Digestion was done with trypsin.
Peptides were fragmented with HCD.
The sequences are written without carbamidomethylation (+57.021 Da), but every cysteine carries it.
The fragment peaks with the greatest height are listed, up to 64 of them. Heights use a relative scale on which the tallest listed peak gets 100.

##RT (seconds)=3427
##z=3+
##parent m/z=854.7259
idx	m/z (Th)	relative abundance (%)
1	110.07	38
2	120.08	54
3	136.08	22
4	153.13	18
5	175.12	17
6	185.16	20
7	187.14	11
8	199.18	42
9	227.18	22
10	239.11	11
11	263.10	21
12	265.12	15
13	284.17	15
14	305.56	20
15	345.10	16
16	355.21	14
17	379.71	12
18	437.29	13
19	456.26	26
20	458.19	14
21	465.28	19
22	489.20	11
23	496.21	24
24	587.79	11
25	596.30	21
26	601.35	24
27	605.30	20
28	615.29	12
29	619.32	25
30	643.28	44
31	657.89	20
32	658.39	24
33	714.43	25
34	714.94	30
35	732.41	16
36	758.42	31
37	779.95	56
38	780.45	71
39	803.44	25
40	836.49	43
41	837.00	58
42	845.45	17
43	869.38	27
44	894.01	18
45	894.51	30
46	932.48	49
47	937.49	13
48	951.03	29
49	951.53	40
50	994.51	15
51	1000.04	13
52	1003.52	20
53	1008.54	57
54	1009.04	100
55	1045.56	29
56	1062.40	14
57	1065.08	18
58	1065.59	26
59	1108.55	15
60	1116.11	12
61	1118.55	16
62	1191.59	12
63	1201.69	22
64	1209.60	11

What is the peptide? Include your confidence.
GSVHDFPEFDANQDAEALYTAMK[Label:13C(6)] [0.99]

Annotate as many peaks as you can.
110.07 is imm H, 120.08 is imm F, 136.08 is imm Y, 153.13 is y1, 284.17 is y2, 355.21 is y3, 456.26 is y4, 489.20 is internal DFPE, 496.21 is b5, 615.29 is y11-17^2, 619.32 is y5, 643.28 is b6, 732.41 is y6, 803.44 is y7, 869.38 is b8, 932.48 is y8, 1003.52 is y9, 1118.55 is y10

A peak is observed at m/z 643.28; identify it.
m/z 643.28 corresponds to b6, i.e. the first 6 residues (GSVHDF), charge 1+.